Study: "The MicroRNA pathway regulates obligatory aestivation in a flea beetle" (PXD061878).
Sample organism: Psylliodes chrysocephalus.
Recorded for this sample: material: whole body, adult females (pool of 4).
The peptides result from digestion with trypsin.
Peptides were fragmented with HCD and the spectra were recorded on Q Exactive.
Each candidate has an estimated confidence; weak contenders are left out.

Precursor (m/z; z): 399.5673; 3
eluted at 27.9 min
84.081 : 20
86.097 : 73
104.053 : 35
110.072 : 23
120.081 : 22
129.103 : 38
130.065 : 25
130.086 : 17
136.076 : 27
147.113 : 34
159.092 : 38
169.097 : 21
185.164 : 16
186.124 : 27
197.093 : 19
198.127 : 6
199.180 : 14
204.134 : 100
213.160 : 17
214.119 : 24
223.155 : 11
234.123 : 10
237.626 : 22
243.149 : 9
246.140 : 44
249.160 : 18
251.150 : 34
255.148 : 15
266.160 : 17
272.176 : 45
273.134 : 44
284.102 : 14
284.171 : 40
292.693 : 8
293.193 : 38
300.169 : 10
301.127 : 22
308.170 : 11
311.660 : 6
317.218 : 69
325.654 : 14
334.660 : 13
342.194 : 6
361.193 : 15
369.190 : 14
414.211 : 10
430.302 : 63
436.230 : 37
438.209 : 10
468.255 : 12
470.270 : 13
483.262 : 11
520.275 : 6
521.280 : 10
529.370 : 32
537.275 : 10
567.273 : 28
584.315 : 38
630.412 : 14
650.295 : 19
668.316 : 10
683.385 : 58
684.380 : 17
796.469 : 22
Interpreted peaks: 147.113 (y1 +K), 204.134 (y2 +G), 317.218 (y3 +L), 430.302 (y4 +L), 529.370 (y5 +V), 630.412 (y6 +T), 251.150 (b2 +LH), 308.170 (b3 +G), 436.230 (b4 +Q), 567.273 (b5 +M), 668.316 (b6 +T), 334.660 (b6^2), 129.103 (y1-18), 130.086 (y1-17), 186.124 (y2-18), 325.654 (b6-18^2), 223.155 (a2), 185.164 (internal VL-28), 213.160 (internal VL), 84.081 (immonium K-17), 86.097 (immonium L/I), 104.053 (immonium M), 110.072 (immonium H)
Ranked matches: {"LHGQMTVLLGK": "secure"}
Chemical formula: C53H93N15O14S
Theoretical neutral mass: 1195.6747 Da
Error: +4.5 ppm
Bond coverage: 9 of 10
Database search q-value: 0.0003
From protein: glutathione transferase (PSYICH_LOCUS2917, A0A9P0CLF4)
Protein positions: 122-132
Organism: Psylliodes chrysocephalus